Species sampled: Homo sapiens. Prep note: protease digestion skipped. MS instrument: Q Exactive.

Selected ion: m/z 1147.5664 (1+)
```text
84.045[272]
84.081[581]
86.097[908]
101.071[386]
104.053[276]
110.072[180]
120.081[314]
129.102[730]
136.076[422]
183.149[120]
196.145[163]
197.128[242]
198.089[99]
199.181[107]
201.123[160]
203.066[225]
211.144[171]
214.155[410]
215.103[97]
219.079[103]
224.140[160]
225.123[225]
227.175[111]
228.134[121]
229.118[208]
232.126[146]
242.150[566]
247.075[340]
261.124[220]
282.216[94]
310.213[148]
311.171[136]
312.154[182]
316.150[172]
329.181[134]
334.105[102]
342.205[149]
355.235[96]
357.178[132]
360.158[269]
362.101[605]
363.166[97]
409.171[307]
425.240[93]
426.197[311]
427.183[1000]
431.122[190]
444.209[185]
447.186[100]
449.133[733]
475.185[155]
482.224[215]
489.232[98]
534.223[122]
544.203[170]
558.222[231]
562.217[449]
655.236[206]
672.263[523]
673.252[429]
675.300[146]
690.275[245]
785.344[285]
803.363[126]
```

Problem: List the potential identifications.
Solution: QLSDMDLINV
Probability: 99%

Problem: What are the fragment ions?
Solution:
  84.045 Imm-Q-NH3
  86.097 Imm-L/I
  101.071 a1
  104.053 Imm-M
  214.155 a2
  232.126 y2
  242.150 b2
  316.150 int LSD
  329.181 b3
  334.105 int SDM
  342.205 int DLI
  360.158 int MDL
  362.101 int DMD
  444.209 b4
  449.133 int SDMD
  475.185 int DMDL
  558.222 b5-NH3
  672.263 b6-H2O
  673.252 b6-NH3
  690.275 b6
  785.344 b7-H2O
  803.363 b7

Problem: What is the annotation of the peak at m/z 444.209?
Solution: What appears at m/z 444.209 is b4, namely the first 4 residues (QLSD), charge 1+.

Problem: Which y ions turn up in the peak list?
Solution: y2.

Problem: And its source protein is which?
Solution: F-box only protein 5 (FBXO5, Q9UKT4), residues 265 to 274.